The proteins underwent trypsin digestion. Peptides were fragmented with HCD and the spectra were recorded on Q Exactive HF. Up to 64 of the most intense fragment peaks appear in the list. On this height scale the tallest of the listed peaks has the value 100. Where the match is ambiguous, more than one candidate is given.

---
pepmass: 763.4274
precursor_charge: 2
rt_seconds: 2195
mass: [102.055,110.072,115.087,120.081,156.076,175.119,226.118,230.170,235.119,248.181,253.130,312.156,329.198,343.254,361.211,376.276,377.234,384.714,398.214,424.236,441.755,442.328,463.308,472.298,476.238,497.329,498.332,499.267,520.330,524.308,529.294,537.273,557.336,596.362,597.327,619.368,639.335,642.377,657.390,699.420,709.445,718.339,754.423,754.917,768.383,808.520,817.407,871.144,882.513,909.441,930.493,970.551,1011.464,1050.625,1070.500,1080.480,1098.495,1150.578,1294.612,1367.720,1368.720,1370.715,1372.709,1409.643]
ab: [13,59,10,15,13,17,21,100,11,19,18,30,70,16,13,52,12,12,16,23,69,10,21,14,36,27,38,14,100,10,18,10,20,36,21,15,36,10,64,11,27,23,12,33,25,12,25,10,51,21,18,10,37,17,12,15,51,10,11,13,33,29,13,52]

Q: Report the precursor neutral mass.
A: Mass (neutral) 1524.840 Da, computed as (m/z − 1.00728) × 2.

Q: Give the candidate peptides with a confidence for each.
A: [TMT6plex]-MDNQVLGYK[TMT6plex], high, 99%

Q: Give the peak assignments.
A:
y1: 376.276
y3: 596.362
y4: 709.445
y5: 808.520
y7: 1050.625
b1: 361.211
b2: 476.238
b4: 718.339
b5: 817.407
b6: 930.493
b8: 1150.578
precursor-H2O++: 754.423
precursor-NH3++: 754.917
cleaved tag: 230.170
Another precursor seems to contribute: [TMT6plex]-FFDENESPVDPQHGSK[TMT6plex] (3+), giving y2 463.308, y3 520.330, b2 524.308, b3 639.335, y4 657.390, b4 768.383, b6 1011.464, b7 1098.495, b9 1294.612, b10 1409.643